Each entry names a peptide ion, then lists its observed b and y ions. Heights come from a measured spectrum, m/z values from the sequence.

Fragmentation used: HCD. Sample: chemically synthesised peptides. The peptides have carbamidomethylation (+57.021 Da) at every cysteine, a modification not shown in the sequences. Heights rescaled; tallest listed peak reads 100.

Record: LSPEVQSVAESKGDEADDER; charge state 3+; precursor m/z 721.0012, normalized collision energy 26
201.123|33 b(2)
304.162|28 y(2)
561.239|11 y(10)^2+
661.279|11 y(12)^2+
754.329|22 y(14)^2+
818.358|33 y(15)^2+
867.892|33 y(16)^2+
906.344|11 y(8)
932.414|17 y(17)^2+
980.940|100 y(18)^2+
1024.456|11 y(19)^2+

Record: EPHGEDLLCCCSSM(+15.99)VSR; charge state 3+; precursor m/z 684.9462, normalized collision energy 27
175.119|14 y(1)
262.151|32 y(2)
298.147|3 y(5)^2+
361.219|19 y(3)
389.672|4 b(7)^2+
421.678|13 y(7)^2+
446.214|12 b(8)^2+
501.694|36 y(8)^2+
508.255|20 y(4)
526.229|13 b(9)^2+
581.709|76 y(9)^2+
595.287|48 y(5)
638.251|4 y(10)^2+
682.319|80 y(6)
778.337|100 b(7)
842.349|77 y(7)
891.421|83 b(8)
1002.380|97 y(8)
1051.451|28 b(9)
1162.411|51 y(9)

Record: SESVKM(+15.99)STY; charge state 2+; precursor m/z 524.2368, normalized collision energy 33
182.081|76 y(1)
217.082|100 b(2)
283.129|14 y(2)
304.114|22 b(3)
403.182|4 b(4)
416.199|3 y(7)^2+
517.196|9 y(4)
531.277|10 b(5)
645.291|47 y(5)
678.313|13 b(6)
744.360|13 y(6)
765.345|9 b(7)
831.392|68 y(7)
866.392|12 b(8)

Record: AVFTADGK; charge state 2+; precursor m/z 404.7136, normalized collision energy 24
171.113|28 b(2)
204.134|10 y(2)
318.181|1 b(3)
319.161|5 y(3)
319.661|11 y(6)^2+
390.198|12 y(4)
491.246|21 y(5)
638.314|100 y(6)
737.383|2 y(7)

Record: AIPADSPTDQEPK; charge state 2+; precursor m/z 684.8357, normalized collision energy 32
147.113|2 y(1)
185.128|6 b(2)
244.166|25 y(2)
282.181|1 b(3)
373.208|2 y(3)
407.701|3 y(7)^2+
501.267|11 y(4)
592.775|100 y(11)^2+
616.294|3 y(5)
717.341|4 y(6)
814.394|37 y(7)
901.426|22 y(8)
1016.453|35 y(9)
1087.490|22 y(10)
1184.543|17 y(11)

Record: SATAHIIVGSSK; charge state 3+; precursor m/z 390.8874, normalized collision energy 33
147.113|84 y(1)
159.076|65 b(2)
161.092|3 y(3)^2+
234.145|54 y(2)
239.137|3 y(5)^2+
260.124|2 b(3)
321.177|28 y(3)
331.161|4 b(4)
378.198|100 y(4)
420.751|82 y(8)^2+
456.269|12 y(9)^2+
468.220|18 b(5)
477.267|93 y(5)
506.793|12 y(10)^2+
542.311|6 y(11)^2+
581.304|15 b(6)
590.351|98 y(6)
694.388|5 b(7)
703.435|63 y(7)
840.494|12 y(8)
911.531|2 y(9)

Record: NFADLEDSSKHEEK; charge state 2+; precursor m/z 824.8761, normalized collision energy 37
147.113|27 y(1)
262.119|100 b(2)
276.155|13 y(2)
333.156|53 b(3)
405.198|14 y(3)
448.183|34 b(4)
542.257|95 y(4)
561.267|6 b(5)
601.288|9 y(10)^2+
670.352|21 y(5)
690.309|7 b(6)
694.320|7 y(12)^2+
757.384|14 y(6)
844.416|45 y(7)
959.443|37 y(8)
1088.485|46 y(9)
1201.570|25 y(10)
1316.596|34 y(11)
1387.634|30 y(12)

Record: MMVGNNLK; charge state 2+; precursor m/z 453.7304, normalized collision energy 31
147.113|17 y(1)
260.197|6 y(2)
263.088|29 b(2)
374.240|8 y(3)
388.210|1 y(7)^2+
488.283|6 y(4)
545.304|53 y(5)
644.373|100 y(6)
775.413|41 y(7)

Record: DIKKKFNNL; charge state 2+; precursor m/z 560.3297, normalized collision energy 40
132.102|24 y(1)
229.118|65 b(2)
246.145|35 y(2)
357.213|12 b(3)
380.739|12 b(6)^2+
437.761|71 b(7)^2+
446.274|59 y(7)^2+
485.308|24 b(4)
494.782|18 b(8)^2+
502.816|24 y(8)^2+
507.256|6 y(4)
613.403|18 b(5)
635.351|59 y(5)
760.472|47 b(6)
763.446|100 y(6)
874.515|59 b(7)
891.541|76 y(7)

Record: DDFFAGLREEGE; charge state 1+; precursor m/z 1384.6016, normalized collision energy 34
205.082|11 y(2)
231.061|11 b(2)
378.130|79 b(3)
463.167|10 y(4)
525.198|31 b(4)
596.235|22 b(5)
619.268|32 y(5)
653.257|34 b(6)
732.352|14 y(6)
766.341|9 b(7)
789.374|23 y(7)
860.411|14 y(8)
922.442|19 b(8)
1007.479|13 y(9)
1051.484|7 b(9)
1154.548|100 y(10)
1180.527|15 b(10)
1269.575|14 y(11)

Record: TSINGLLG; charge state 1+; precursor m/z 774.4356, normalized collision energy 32
189.087|52 b(2)
189.123|33 y(2)
302.171|33 b(3)
416.214|35 b(4)
473.235|100 b(5)
586.320|68 b(6)

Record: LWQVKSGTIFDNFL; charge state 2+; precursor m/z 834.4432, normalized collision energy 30
132.102|10 y(1)
279.170|48 y(2)
300.171|100 b(2)
393.213|6 y(3)
428.229|79 b(3)
527.298|27 b(4)
695.362|9 b(12)^2+
742.425|18 b(6)
768.896|15 b(13)^2+
799.446|8 b(7)
900.494|17 b(8)
1013.578|20 b(9)
1141.589|13 y(10)
1160.646|7 b(10)
1240.657|11 y(11)
1275.673|15 b(11)
1368.716|8 y(12)
1389.716|13 b(12)

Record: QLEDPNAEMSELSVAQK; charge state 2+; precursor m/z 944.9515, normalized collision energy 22
147.113|16 y(1)
242.150|44 b(2)
275.171|24 y(2)
346.208|88 y(3)
371.193|36 b(3)
445.277|20 y(4)
486.219|96 b(4)
532.309|56 y(5)
645.393|20 y(6)
702.345|100 y(13)^2+
759.859|44 y(14)^2+
768.352|16 b(7)
774.436|20 y(7)
824.380|28 y(15)^2+
861.468|52 y(8)
897.395|16 b(8)
992.508|68 y(9)
1028.435|16 b(9)
1121.551|60 y(10)
1192.588|28 y(11)
1306.631|4 y(12)
1403.683|92 y(13)
1518.710|32 y(14)
1647.753|8 y(15)